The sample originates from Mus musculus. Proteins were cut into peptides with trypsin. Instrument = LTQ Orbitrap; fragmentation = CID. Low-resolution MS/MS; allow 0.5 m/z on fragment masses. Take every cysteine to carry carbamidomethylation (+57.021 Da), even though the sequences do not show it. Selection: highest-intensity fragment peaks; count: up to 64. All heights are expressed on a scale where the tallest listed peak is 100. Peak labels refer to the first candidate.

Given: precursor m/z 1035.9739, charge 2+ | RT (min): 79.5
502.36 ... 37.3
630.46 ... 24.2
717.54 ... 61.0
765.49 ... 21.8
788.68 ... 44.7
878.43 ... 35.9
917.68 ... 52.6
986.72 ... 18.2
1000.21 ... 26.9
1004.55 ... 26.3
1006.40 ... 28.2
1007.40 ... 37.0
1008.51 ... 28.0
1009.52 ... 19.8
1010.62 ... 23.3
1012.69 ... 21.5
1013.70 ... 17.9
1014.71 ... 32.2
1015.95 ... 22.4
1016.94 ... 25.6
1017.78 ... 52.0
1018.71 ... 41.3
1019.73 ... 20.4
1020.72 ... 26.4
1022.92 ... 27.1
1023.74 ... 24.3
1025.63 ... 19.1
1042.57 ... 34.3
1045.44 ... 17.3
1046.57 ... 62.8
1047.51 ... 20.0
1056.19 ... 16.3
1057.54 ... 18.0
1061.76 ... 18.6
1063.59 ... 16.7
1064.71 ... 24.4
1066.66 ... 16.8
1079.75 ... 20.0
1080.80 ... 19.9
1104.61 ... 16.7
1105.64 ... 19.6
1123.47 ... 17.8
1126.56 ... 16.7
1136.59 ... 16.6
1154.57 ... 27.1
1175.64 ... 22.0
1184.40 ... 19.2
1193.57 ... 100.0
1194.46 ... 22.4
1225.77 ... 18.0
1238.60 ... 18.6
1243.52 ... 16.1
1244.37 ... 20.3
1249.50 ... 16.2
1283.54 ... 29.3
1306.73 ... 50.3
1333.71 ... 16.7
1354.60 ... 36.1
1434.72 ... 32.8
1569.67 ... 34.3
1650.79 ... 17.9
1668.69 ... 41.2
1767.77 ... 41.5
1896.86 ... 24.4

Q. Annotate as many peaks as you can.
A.
502.36: y4+
630.46: y5+
717.54: y6+
917.68: y8+
1046.57: y9+
1193.57: y10+
1306.73: y11+
1434.72: y12+
986.72: y16++
878.43: b7+
1025.63: b8+
1154.57: b9+
1283.54: b10+
1354.60: b11+
1569.67: b13+
1668.69: b14+
1767.77: b15+
1896.86: b16+
1175.64: y10-H2O+
1007.40: b8-H2O+
1136.59: b9-H2O+
1650.79: b14-H2O+
1126.56: a9+
1047.51: y9+ M+1
1194.46: y10+ M+1

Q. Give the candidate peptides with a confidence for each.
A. VDDCFQLFEEASQVVER (confidence 99%)